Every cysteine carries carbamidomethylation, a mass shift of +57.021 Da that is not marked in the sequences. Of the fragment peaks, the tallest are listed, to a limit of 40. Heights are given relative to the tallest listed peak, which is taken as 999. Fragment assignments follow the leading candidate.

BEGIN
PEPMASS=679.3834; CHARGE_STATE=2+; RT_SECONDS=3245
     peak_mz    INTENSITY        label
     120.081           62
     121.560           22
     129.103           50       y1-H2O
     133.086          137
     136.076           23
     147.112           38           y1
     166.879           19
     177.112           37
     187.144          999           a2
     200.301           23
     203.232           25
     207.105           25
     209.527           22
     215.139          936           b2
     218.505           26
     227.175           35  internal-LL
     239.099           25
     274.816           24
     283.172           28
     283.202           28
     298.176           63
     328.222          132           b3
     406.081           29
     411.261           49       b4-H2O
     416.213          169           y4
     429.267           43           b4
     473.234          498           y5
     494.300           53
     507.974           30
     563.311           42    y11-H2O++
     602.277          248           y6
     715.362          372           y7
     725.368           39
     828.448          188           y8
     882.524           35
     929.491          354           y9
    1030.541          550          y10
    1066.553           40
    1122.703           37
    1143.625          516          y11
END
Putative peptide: TLLTTLLEGPGDK [99%]
PTMs: none; Theoretical neutral mass: 1356.7500 Da; Precursor error: +1.6 ppm; Neutral mass: 1356.752 Da; Stretches of unproven order: T1-L2, P10-D12

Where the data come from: The biological material was derived from Homo sapiens. The experiment used HCD for fragmentation.